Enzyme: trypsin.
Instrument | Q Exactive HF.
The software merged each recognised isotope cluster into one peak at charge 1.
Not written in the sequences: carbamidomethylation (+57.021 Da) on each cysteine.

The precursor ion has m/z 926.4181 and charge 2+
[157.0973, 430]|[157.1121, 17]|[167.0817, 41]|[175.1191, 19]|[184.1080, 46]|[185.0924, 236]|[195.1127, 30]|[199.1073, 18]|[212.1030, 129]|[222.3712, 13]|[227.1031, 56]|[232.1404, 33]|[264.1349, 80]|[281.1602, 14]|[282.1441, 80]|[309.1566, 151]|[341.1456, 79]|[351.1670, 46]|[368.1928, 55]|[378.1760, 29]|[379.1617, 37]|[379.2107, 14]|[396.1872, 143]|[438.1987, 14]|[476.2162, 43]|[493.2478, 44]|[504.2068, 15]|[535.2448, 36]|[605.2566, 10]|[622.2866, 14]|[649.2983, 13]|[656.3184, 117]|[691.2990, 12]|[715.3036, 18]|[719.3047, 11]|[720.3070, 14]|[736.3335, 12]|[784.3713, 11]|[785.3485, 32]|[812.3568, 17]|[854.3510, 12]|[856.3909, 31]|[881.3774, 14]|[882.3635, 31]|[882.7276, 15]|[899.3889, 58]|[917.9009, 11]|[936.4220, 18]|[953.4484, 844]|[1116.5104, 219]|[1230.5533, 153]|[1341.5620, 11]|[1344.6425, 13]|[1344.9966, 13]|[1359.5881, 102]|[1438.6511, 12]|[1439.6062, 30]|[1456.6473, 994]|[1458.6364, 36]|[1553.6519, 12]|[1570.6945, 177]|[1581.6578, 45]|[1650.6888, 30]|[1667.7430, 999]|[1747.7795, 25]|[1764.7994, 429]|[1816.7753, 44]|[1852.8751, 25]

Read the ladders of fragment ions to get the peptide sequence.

The neutral mass calculated from the precursor m/z 926.4181 and charge 2+ is 1850.822 Da.

Beginning at water plus a proton (19.018), read the y ions from the C-terminus:
y1 175.1191: +156.1013 = R
y2 232.1404: +57.0213 = G
y3 379.2107: +147.0703 = F
y5 656.3184: +277.1077 = possibly N + Y
y6 785.3485: +129.0301 = E
y7 856.3909: +71.0424 = A
y8 953.4484: +97.0575 = P
y9 1116.5104: +163.0620 = Y
y10 1230.5533: +114.0429 = N
y12 1456.6473: +226.0940 = possibly E + P
y13 1570.6945: +114.0472 = N
y14 1667.7430: +97.0485 = P
y15 1764.7994: +97.0564 = P
Beyond the last y ion, up to the whole peptide (MH+): 87.03 = S

The b series is read from the N-terminus and starts from a proton (1.007):
b2 185.0924: +184.0851 = possibly P + S
b3 282.1441: +97.0517 = P
b4 396.1872: +114.0431 = N
b6 622.2866: +226.0994 = possibly E + P
b7 736.3335: +114.0469 = N
b8 899.3889: +163.0554 = Y
b(n) 1359.5881: +460.1992 = a gap, not read here

Joining the ladders at b 1359.5881 and y 656.3184: 163.07 = Y
Joining the ladders at b 1359.5881 and y 379.2107: 114.04 = N

Combined: SPPN[226.0994 Da]NYPAEYNFGR. These steps give only the mass of each gap.

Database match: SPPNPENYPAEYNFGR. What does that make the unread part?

PE accounts for the 226.0994 gap (calc. 226.095).
The peptide's calculated mass is 1850.822 Da.

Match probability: 99%
Explained peaks:
y1 175.1191
y2 232.1404
y3 379.2107
y5 656.3184
y6 785.3485
y7 856.3909
y8 953.4484
y9 1116.5104
y10 1230.5533
y12 1456.6473
y13 1570.6945
y14 1667.7430
y15 1764.7994
b2 185.0924
b3 282.1441
b4 396.1872
b6 622.2866
b7 736.3335
b8 899.3889
b12 1359.5881
y8-NH3 936.4220
y12-H2O 1438.6511
y12-NH3^2 720.3070
y13-NH3 1553.6519
y15-NH3 1747.7795
b2-H2O 167.0817
b3-H2O 264.1349
b4-H2O 378.1760
b4-NH3 379.1617
b5-NH3 476.2162
b6-NH3 605.2566
b7-NH3 719.3047
b8-H2O 881.3774
b8-NH3 882.3635
b12-H2O 1341.5620
a2 157.0973
a4 368.1928
precursor-NH3^2 917.9009
int. PN-CO 184.1080
int. PP 195.1127
int. PE-CO 199.1073
int. PN 212.1030
int. PE 227.1031
int. PPN 309.1566
int. NPE 341.1456
int. PNPE 438.1987
int. PENY 504.2068
int. PPNPEN 649.2983
int. PNPENY 715.3036